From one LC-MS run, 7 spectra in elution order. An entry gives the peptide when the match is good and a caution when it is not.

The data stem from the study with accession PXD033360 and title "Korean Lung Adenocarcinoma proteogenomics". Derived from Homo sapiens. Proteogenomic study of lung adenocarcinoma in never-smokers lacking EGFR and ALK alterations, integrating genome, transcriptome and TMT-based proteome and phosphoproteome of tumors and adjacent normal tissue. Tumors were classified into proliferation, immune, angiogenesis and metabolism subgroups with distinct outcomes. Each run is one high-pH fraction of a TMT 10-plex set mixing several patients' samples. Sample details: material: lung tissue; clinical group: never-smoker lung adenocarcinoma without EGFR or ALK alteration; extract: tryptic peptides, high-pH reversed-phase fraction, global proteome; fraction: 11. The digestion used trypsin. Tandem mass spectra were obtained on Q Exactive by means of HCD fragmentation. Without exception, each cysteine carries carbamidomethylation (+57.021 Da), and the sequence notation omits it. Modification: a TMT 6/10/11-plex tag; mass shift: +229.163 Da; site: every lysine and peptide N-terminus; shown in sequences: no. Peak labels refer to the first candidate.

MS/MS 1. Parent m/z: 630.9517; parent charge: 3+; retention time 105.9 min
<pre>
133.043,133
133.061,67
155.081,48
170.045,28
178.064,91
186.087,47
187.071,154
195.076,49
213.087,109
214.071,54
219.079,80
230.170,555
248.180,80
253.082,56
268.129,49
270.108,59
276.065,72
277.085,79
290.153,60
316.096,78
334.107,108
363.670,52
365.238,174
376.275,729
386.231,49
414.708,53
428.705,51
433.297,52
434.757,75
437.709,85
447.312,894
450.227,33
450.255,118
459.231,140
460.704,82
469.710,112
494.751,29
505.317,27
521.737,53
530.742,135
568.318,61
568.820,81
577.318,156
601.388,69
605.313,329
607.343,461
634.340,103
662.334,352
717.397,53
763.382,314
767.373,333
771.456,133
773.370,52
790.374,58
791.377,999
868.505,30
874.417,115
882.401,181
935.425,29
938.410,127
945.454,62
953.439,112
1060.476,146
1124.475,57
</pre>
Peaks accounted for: 133.043 is C(cam) immonium, 187.071 is int GE, 219.079 is int M[Oxidation]A, 230.170 is tag ion, 276.065 is int DC, 277.085 is int EM[Oxidation], 316.096 is int GEM[Oxidation]-H2O, 334.107 is int GEM[Oxidation], 376.275 is y1, 447.312 is y2, 577.318 is a3, 605.313 is b3, 607.343 is y3, 634.340 is a4, 662.334 is b4, 763.382 is a5, 767.373 is y4, 773.370 is b5-H2O, 791.377 is b5, 874.417 is b6-CH4SO, 882.401 is y5, 935.425 is y6-H2O, 938.410 is b6, 945.454 is b7-CH4SO, 953.439 is y6, 1060.476 is b8-CH4SO, 1124.475 is b8
Suggested sequence: E[Dehydrated]TYGEM[Oxidation]ADCCAK
ID confidence: 0.60
Not ruled out: ET[Dehydrated]YGEM[Oxidation]ADCCAK (confidence 0.25)
The peaks do not settle the modification site.
Precursor neutral mass: 1889.833 Da

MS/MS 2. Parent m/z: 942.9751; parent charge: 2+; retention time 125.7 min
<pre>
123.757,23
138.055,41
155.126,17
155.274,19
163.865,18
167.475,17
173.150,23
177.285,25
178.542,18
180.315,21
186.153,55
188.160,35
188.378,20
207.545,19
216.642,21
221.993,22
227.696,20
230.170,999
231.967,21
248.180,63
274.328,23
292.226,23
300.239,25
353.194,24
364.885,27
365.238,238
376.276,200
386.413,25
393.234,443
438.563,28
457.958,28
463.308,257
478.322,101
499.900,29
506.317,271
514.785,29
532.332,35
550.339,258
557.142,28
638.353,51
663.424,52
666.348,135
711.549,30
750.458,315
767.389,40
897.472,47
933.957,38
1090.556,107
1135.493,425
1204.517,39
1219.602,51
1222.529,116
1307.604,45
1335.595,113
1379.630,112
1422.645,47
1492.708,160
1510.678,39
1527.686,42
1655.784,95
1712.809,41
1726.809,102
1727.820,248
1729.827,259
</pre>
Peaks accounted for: 230.170 is tag ion, 365.238 is a1, 376.276 is y1, 393.234 is b1, 463.308 is y2, 478.322 is a2, 506.317 is b2, 532.332 is y3-H2O, 550.339 is y3, 638.353 is a3, 663.424 is y4, 666.348 is b3, 750.458 is y5, 1090.556 is y8, 1135.493 is b7, 1204.517 is b8-H2O, 1219.602 is y9, 1222.529 is b8, 1379.630 is y10, 1422.645 is b10, 1492.708 is y11
Suggested sequence: YICENQ[Ammonia-loss]DSISSK
ID confidence: 0.45
Not ruled out: YICEN[Ammonia-loss]QDSISSK (confidence 0.30)
The peaks do not settle the modification site.
Precursor neutral mass: 1883.936 Da

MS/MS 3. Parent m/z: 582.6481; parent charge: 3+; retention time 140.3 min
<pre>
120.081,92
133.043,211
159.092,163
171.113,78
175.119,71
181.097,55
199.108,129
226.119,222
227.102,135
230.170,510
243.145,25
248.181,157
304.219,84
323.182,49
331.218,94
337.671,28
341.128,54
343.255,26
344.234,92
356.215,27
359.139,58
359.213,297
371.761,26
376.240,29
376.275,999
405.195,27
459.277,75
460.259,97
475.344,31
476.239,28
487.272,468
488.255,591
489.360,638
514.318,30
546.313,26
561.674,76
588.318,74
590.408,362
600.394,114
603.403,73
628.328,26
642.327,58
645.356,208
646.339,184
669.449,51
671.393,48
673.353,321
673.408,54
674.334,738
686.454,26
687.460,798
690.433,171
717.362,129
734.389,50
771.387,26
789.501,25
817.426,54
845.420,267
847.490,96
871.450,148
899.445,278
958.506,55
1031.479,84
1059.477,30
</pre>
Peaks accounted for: 133.043 is C(cam) immonium, 159.092 is W immonium, 171.113 is int PT-CO, 181.097 is int PT-H2O, 199.108 is int PT, 226.119 is int PQ, 230.170 is tag ion, 331.218 is a1, 341.128 is int CPT-H2O, 344.234 is y4 2+, 359.139 is int CPT, 359.213 is b1, 376.275 is y1, 460.259 is a2, 488.255 is b2, 489.360 is y2, 590.408 is y3, 646.339 is a3, 669.449 is y4-H2O, 674.334 is b3, 687.460 is y4, 771.387 is b4, 847.490 is y5, 871.450 is a5, 899.445 is b5, 1031.479 is a6, 1059.477 is b6
Suggested sequence: EQ[Deamidated]WPQCPTIK
ID confidence: 0.95
Not ruled out: none found
Chemical formula: C73[13C]8H126N16[15N]2O22S | Precursor neutral mass: 1744.922 Da

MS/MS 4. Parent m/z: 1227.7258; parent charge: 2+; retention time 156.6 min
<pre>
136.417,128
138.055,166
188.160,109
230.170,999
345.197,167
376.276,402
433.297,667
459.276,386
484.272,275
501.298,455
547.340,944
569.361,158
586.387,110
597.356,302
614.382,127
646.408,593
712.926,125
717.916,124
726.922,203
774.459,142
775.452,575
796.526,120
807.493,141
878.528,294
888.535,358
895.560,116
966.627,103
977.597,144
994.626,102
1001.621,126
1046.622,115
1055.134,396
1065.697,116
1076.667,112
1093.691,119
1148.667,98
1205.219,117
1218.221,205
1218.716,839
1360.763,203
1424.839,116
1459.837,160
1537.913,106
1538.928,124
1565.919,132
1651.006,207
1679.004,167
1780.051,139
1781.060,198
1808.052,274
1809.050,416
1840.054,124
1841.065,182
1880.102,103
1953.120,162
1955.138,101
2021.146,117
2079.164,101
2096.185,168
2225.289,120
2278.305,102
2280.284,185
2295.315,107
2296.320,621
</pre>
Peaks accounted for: 230.170 is tag ion, 345.197 is b1, 376.276 is y1, 433.297 is y2, 484.272 is b2-NH3, 501.298 is b2, 547.340 is y3, 586.387 is a3, 597.356 is b3-NH3, 614.382 is b3, 646.408 is y4, 717.916 is b12-H2O 2+, 726.922 is b12 2+, 774.459 is b13-H2O 2+, 775.452 is y5, 807.493 is b5-NH3, 878.528 is b6-NH3, 888.535 is y6, 895.560 is b6, 966.627 is a7, 977.597 is b7-NH3, 994.626 is b7, 1001.621 is y7, 1046.622 is y18-NH3 2+, 1055.134 is y18 2+, 1065.697 is a8, 1076.667 is b8-NH3, 1093.691 is b8, 1218.221 is precursor-H2O 2+, 1218.716 is precursor-NH3 2+, 1360.763 is y11, 1459.837 is y12, 1565.919 is b13, 1651.006 is a14, 1679.004 is b14, 1780.051 is a15, 1781.060 is a15 13C, 1808.052 is b15, 1809.050 is b15 13C, 2021.146 is b17
Suggested sequence: DRLPLAVVGSNTIIEVNGK at M+1
ID confidence: 0.99
Not ruled out: none found
Chemical formula: C103[13C]8H191N27[15N]2O32 | Precursor neutral mass: 2453.437 Da (M+1 peak)

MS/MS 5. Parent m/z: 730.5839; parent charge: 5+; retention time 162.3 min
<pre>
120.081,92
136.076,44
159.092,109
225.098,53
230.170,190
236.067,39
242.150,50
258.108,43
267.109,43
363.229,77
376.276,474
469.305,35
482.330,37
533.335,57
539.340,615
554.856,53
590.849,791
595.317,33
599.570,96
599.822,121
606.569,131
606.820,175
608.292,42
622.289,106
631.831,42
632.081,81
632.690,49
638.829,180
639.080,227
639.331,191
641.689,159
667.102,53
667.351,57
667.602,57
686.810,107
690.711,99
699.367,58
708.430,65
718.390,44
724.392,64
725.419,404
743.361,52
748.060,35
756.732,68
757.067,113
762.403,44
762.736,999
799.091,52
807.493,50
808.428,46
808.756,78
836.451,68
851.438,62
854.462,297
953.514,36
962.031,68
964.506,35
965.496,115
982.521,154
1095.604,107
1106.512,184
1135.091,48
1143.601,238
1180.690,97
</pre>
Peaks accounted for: 120.081 is F immonium, 136.076 is Y immonium, 159.092 is W immonium, 230.170 is tag ion, 242.150 is int LQ, 258.108 is int QE, 267.109 is int HE, 363.229 is b4 2+, 376.276 is y1, 469.305 is b6 2+, 482.330 is b2-NH3, 533.335 is b7 2+, 539.340 is y2, 590.849 is b8 2+, 641.689 is b14 3+, 690.711 is b15 3+, 708.430 is b4-NH3, 724.392 is b16 3+, 725.419 is y3, 762.736 is b17 3+, 807.493 is b5-NH3, 808.428 is b18 3+, 808.756 is b18 3+ 13C, 836.451 is y4-H2O, 851.438 is b19 3+, 854.462 is y4, 953.514 is b14-NH3 2+, 962.031 is b14 2+, 964.506 is y5-H2O, 965.496 is y5-NH3, 982.521 is y5, 1095.604 is y6, 1135.091 is b17-NH3 2+, 1143.601 is b17 2+, 1180.690 is b8
Suggested sequence: LRPEVLQDLRENTEFTDHELQEWYK at M+2
ID confidence: 0.99
Not ruled out: none found
Chemical formula: C158[13C]8H254N40[15N]2O50 | Precursor neutral mass: 3647.883 Da (M+2 peak)

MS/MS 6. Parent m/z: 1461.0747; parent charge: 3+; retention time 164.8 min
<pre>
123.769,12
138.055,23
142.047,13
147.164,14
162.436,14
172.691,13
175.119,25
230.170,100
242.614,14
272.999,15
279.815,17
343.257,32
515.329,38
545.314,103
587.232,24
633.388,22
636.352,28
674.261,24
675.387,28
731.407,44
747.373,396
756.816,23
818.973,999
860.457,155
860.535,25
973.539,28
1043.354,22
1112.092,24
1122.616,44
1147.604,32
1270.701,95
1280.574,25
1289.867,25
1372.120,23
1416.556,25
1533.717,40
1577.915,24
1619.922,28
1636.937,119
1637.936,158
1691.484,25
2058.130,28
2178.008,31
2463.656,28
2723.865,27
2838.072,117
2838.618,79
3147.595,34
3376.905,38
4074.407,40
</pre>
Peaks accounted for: 175.119 is y1, 230.170 is tag ion, 343.257 is b1, 515.329 is y4, 545.314 is b3, 587.232 is int PGSSEE, 731.407 is y6, 747.373 is b5, 818.973 is y14 2+, 860.457 is b6, 973.539 is y8, 1112.092 is y20 2+, 1147.604 is y21 2+, 1270.701 is y11, 1533.717 is b13, 1619.922 is y14-NH3, 1636.937 is y14, 1637.936 is y14 13C
Suggested sequence: LSDSDIPGSSEESPQVVEAPGTESDPRLPTVLESELVQR at M+2
ID confidence: 0.90
Not ruled out: none found
Chemical formula: C183[13C]4H305N48[15N]O71 | Precursor neutral mass: 4380.202 Da (M+2 peak)

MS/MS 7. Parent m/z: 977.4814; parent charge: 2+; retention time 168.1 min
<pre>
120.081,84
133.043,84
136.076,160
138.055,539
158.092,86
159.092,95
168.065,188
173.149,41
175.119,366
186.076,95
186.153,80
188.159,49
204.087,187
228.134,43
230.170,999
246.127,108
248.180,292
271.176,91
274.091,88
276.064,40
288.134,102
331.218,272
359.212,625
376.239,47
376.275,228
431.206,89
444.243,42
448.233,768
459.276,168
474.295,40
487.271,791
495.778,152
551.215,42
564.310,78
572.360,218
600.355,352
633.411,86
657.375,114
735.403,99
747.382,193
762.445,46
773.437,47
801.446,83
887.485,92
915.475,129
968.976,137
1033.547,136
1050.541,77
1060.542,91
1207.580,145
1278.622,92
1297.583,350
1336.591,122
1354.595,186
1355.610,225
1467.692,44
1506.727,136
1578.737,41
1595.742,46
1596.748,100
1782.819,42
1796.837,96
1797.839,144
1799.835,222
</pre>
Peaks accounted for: 120.081 is F immonium, 133.043 is C(cam) immonium, 136.076 is Y immonium, 158.092 is y1-NH3, 175.119 is y1, 230.170 is tag ion, 271.176 is y2-NH3, 276.064 is int DC, 331.218 is a1, 359.212 is b1, 431.206 is y3-NH3, 448.233 is y3, 459.276 is a2, 487.271 is b2, 551.215 is int E[Dehydrated]FYE, 572.360 is a3, 600.355 is b3, 657.375 is b4, 747.382 is y6, 887.485 is a6, 915.475 is b6, 968.976 is precursor-NH3 2+, 1207.580 is b8, 1278.622 is b9, 1297.583 is y10, 1336.591 is y11-H2O, 1354.595 is y11, 1467.692 is y12, 1506.727 is b11, 1595.742 is y13
Suggested sequence: EQLGE[Dehydrated]FYEALDCLR
ID confidence: 0.85
Not ruled out: none found
Chemical formula: C84[13C]4H133N20[15N]O27S | Precursor neutral mass: 1952.948 Da